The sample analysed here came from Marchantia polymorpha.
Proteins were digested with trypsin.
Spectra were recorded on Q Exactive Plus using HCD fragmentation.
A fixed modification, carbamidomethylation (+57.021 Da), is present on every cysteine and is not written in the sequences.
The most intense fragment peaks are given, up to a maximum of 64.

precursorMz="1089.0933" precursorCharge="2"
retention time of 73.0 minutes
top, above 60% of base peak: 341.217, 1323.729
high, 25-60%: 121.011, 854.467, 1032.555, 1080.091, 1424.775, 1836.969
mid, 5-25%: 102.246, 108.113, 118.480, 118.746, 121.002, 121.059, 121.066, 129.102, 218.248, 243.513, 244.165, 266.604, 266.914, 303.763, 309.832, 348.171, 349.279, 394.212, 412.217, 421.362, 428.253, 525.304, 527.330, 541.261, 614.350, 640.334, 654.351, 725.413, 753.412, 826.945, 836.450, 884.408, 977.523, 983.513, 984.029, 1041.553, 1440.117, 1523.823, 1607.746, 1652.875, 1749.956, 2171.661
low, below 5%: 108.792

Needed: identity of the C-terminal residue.
That is lysine (K).

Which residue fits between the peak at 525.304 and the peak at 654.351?
The gap comes to 129.047. The residue that fits is glutamate (E), residue mass 129.043.

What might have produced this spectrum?
LPGGSIEVTPGKGEGAISVSPPK
How sure: very strong
Other possibilities: none found

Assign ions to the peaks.
244.165,y2
341.217,y3
428.253,y4
614.350,y6
1041.553,y11
1323.729,y14
1424.775,y15
1523.823,y16
1652.875,y17
826.945,y17^2+
984.029,y21^2+
1032.555,y22^2+
412.217,b5
525.304,b6
654.351,b7
753.412,b8
854.467,b9
1749.956,b19
1836.969,b20
129.102,y1-H2O
394.212,b5-H2O
836.450,b9-H2O
1080.091,precursor-H2O^2+
541.261,PGGSIE internal

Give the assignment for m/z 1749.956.
m/z 1749.956 represents b19, namely the first 19 residues (LPGGSIEVTPGKGEGAISV), charge 1+.

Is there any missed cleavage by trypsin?
1 found, after K12.

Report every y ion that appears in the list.
y2, y3, y4, y6, y11, y14, y15, y16, y17, y21 and y22.

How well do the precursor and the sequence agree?
Against the calculated m/z of 1089.0943, the error is -0.9 ppm.